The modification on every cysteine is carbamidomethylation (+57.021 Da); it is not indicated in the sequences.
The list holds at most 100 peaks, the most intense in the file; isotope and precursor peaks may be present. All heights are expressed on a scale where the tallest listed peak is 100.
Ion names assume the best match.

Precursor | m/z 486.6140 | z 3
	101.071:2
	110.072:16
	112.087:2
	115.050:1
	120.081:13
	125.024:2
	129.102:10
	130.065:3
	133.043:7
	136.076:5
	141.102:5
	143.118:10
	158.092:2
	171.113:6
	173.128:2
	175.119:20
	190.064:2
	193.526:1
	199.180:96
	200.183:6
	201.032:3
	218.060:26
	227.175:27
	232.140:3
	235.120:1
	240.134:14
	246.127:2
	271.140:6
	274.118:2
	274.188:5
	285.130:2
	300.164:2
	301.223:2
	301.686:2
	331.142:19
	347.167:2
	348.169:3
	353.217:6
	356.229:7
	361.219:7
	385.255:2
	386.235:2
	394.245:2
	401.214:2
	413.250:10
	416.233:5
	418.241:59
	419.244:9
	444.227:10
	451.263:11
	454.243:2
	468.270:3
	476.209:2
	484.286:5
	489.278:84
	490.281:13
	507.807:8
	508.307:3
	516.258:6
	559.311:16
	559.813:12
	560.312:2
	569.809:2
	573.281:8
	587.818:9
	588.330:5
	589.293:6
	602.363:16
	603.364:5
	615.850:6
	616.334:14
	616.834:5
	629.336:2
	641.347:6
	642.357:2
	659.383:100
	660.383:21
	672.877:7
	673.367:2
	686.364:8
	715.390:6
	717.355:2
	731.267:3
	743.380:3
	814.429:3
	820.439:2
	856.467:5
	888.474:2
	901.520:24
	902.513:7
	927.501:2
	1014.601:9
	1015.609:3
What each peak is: 112.087 [R-17 immonium]; 133.043 [C(cam) immonium]; 143.118 [LG-28 internal]; 158.092 [y1-17]; 171.113 [LG internal]; 175.119 [y1]; 190.064 [GC-28 internal]; 199.180 [a2]; 200.183 [a2 iso1]; 218.060 [GC internal]; 227.175 [b2]; 274.188 [y2]; 300.164 [K[GG]G internal]; 301.686 [y6(2+)]; 331.142 [LGC internal]; 356.229 [LK[GG] internal]; 361.219 [y3]; 401.214 [y4-17]; 413.250 [LK[GG]G internal]; 416.233 [a4]; 418.241 [y4]; 419.244 [y4 iso1]; 444.227 [b4]; 451.263 [y8(2+)]; 484.286 [K[GG]GLA internal]; 489.278 [y5]; 490.281 [y5 iso1]; 507.807 [y9(2+)]; 508.307 [y9(2+) iso1]; 516.258 [CLK[GG] internal]; 573.281 [GCLK[GG] internal]; 587.818 [y10(2+)]; 602.363 [y6]; 603.364 [y6 iso1]; 616.334 [y11(2+)]; 616.834 [y11(2+) iso1]; 659.383 [y7]; 660.383 [y7 iso1]; 672.877 [y12(2+)]; 856.467 [b7]; 901.520 [y8]; 1014.601 [y9]; 1015.609 [y9 iso1]
Assignment: LLGCLK[GG]GLAGSVR (prob. 99%)
Modifications: a diglycine remnant of ubiquitin on K6 | Theoretical neutral mass: 1456.8184 Da | Mass error: +1.2 ppm | Matched intensity: 76% | Backbone bonds with an ion: 12 of 12 | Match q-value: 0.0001 | Protein: WD repeat-containing protein 74 (Wdr74, Q8VCG3) | Location: 261-273 | Species: Mus musculus | Precursor neutral mass: 1456.820 Da

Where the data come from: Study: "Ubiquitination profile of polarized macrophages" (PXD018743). The sample material stems from Mus musculus. Recorded for this sample: material: macrophages; treatment: interleukin-4; extract: K-ε-GG ubiquitin remnant peptide enrichment. The digestion used trypsin. Fragmentation was carried out by HCD, with Q Exactive as the instrument.